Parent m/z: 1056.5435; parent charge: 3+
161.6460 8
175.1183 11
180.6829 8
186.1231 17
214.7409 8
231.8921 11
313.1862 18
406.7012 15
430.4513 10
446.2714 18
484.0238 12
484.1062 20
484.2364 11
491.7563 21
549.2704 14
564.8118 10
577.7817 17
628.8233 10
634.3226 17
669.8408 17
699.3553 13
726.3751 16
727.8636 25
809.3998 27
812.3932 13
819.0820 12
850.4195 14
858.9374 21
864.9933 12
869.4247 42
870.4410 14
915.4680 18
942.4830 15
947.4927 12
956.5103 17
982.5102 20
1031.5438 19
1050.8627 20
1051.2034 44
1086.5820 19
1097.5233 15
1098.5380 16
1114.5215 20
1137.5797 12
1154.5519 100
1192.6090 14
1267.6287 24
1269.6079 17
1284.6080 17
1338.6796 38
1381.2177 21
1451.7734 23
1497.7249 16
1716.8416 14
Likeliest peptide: NIDTIDRNGDGIIGYVLAIGDIGHNDSIAR
Confidence: high
Elemental formula: C135H219N41O47; Monoisotopic mass: 3166.6007 Da; Protein: Substrate-binding domain-containing protein (WMQ36_30060, A0ABV1DFR0); Taxon: Enterocloster hominis; Measured neutral mass: 3166.609 Da; Stretches of unproven order: N1-D10, G11-I12, H24-D26, S27-A29
Matched peaks: 1154.55 -> y11; 1051.20 -> precursor-NH3 3+ isotope; 869.42 -> y8; 1338.68 -> y13; 809.40 -> b15 2+; 727.86 -> b14 2+; 1267.63 -> y12; 1451.77 -> y14; 858.94 -> b16 2+; 491.76 -> y9 2+; 982.51 -> y9; 1114.52 -> b10; 1050.86 -> precursor-NH3 3+; 446.27 -> y4; 915.47 -> b17 2+; 577.78 -> y11 2+; 1284.61 -> b12; 669.84 -> y13 2+; 634.32 -> y12 2+; 726.38 -> y14 2+; 942.48 -> b18-NH3 2+; 406.70 -> y7 2+; 1097.52 -> y10; 549.27 -> y10 2+; 850.42 -> b16-NH3 2+; 1716.84 -> b16; 812.39 -> y7; 699.36 -> b13 2+; 175.12 -> y1

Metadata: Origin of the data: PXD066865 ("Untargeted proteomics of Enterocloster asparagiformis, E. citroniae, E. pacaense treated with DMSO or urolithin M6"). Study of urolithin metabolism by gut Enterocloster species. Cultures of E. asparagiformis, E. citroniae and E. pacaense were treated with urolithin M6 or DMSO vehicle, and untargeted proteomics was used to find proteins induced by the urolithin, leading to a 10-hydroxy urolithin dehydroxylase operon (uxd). Sample conditions: material: cell lysate; treatment: vehicle (DMSO); time: 4 h. Proteolytic enzyme: trypsin. Instrument for these spectra: Orbitrap Fusion.